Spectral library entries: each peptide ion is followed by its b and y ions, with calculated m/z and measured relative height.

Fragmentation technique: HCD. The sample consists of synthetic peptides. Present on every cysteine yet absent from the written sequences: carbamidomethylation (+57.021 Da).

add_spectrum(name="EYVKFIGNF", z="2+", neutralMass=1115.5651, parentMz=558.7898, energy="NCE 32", peaks=[(166.09, 999, "y(1)+"), (280.13, 200, "y(2)+"), (293.11, 300, "b(2)+"), (337.15, 110, "y(3)+"), (392.18, 100, "b(3)+"), (450.23, 80, "y(4)+"), (520.28, 70, "b(4)+"), (597.30, 70, "y(5)+"), (667.34, 180, "b(5)+"), (725.40, 460, "y(6)+"), (780.43, 130, "b(6)+"), (824.47, 480, "y(7)+"), (837.45, 90, "b(7)+"), (951.49, 60, "b(8)+"), (987.53, 20, "y(8)+")])

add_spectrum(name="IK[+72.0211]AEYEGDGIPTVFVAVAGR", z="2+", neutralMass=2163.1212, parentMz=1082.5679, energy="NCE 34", peaks=[(175.12, 64, "y(1)+"), (232.14, 47, "y(2)+"), (303.18, 93, "y(3)+"), (314.21, 296, "b(2)+"), (385.24, 182, "b(3)+"), (402.25, 52, "y(4)+"), (473.28, 116, "y(5)+"), (514.29, 88, "b(4)+"), (572.35, 45, "y(6)+"), (677.35, 20, "b(5)+"), (719.42, 127, "y(7)+"), (818.49, 30, "y(8)+"), (919.54, 21, "y(9)+"), (931.48, 10, "b(17)++"), (1016.59, 999, "y(10)+"), (1035.46, 18, "b(9)+"), (1129.67, 42, "y(11)+"), (1186.69, 347, "y(12)+"), (1301.72, 66, "y(13)+"), (1358.74, 287, "y(14)+"), (1487.79, 199, "y(15)+"), (1592.78, 11, "b(14)+"), (1650.85, 131, "y(16)+"), (1762.89, 13, "b(16)+"), (1779.89, 50, "y(17)+"), (1850.93, 101, "y(18)+")])

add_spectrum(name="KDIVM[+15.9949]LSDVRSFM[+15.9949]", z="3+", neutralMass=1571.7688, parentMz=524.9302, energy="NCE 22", peaks=[(166.05, 919, "y(1)+"), (244.13, 40, "b(2)+"), (302.16, 909, "b(5)++"), (313.12, 70, "y(2)+"), (328.17, 90, "y(5)++"), (357.21, 70, "b(3)+"), (358.70, 170, "b(6)++"), (385.68, 70, "y(6)++"), (400.15, 50, "y(3)+"), (402.22, 729, "b(7)++"), (429.19, 300, "y(7)++"), (456.28, 410, "b(4)+"), (459.73, 110, "b(8)++"), (485.74, 130, "y(8)++"), (556.25, 310, "y(4)+"), (559.25, 120, "y(9)++"), (587.32, 160, "b(10)++"), (603.32, 879, "b(5)+"), (608.79, 40, "y(10)++"), (630.83, 100, "b(11)++"), (655.32, 370, "y(5)+"), (704.37, 599, "b(12)++"), (716.40, 390, "b(6)+"), (770.35, 999, "y(6)+"), (803.43, 80, "b(7)+"), (857.38, 639, "y(7)+"), (918.46, 150, "b(8)+"), (970.47, 220, "y(8)+")])

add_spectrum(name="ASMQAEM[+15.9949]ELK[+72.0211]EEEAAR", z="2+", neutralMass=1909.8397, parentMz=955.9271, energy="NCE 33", peaks=[(159.08, 75, "b(2)+"), (175.12, 533, "y(1)+"), (246.16, 146, "y(2)+"), (290.12, 96, "b(3)+"), (317.19, 283, "y(3)+"), (418.18, 121, "b(4)+"), (446.24, 365, "y(4)+"), (575.28, 512, "y(5)+"), (704.32, 778, "y(6)+"), (765.29, 83, "b(7)+"), (904.44, 999, "y(7)+"), (1017.52, 674, "y(8)+"), (1146.56, 834, "y(9)+"), (1293.60, 299, "y(10)+"), (1422.64, 287, "y(11)+"), (1493.68, 396, "y(12)+")])

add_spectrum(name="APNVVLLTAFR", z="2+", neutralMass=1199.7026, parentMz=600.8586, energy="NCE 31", peaks=[(169.10, 140, "b(2)+"), (175.12, 50, "y(1)+"), (283.14, 230, "b(3)+"), (322.19, 30, "y(2)+"), (382.21, 310, "b(4)+"), (393.22, 90, "y(3)+"), (481.28, 100, "b(5)+"), (494.27, 220, "y(4)+"), (565.34, 190, "y(10)++"), (594.36, 50, "b(6)+"), (607.36, 370, "y(5)+"), (707.45, 10, "b(7)+"), (720.44, 819, "y(6)+"), (819.51, 999, "y(7)+"), (918.58, 250, "y(8)+"), (1032.62, 360, "y(9)+"), (1129.67, 10, "y(10)+")])

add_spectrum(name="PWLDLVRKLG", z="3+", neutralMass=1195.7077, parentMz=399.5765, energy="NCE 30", peaks=[(189.12, 80, "y(2)+"), (284.14, 380, "b(2)+"), (343.24, 410, "y(6)++"), (397.22, 70, "b(3)+"), (400.75, 220, "y(7)++"), (457.30, 529, "y(8)++"), (473.32, 190, "y(4)+"), (504.80, 80, "b(8)++"), (512.25, 160, "b(4)+"), (550.33, 390, "y(9)++"), (572.39, 290, "y(5)+"), (685.47, 300, "y(6)+"), (800.50, 999, "y(7)+"), (913.58, 330, "y(8)+")])

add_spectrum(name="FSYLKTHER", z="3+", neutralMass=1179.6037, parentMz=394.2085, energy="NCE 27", peaks=[(175.12, 90, "y(1)+"), (221.11, 20, "y(3)++"), (235.11, 100, "b(2)+"), (271.64, 30, "y(4)++"), (304.16, 50, "y(2)+"), (335.69, 210, "y(5)++"), (392.23, 330, "y(6)++"), (441.22, 150, "y(3)+"), (473.76, 470, "y(7)++"), (517.27, 999, "y(8)++"), (542.27, 480, "y(4)+"), (670.36, 420, "y(5)+"), (783.45, 150, "y(6)+")])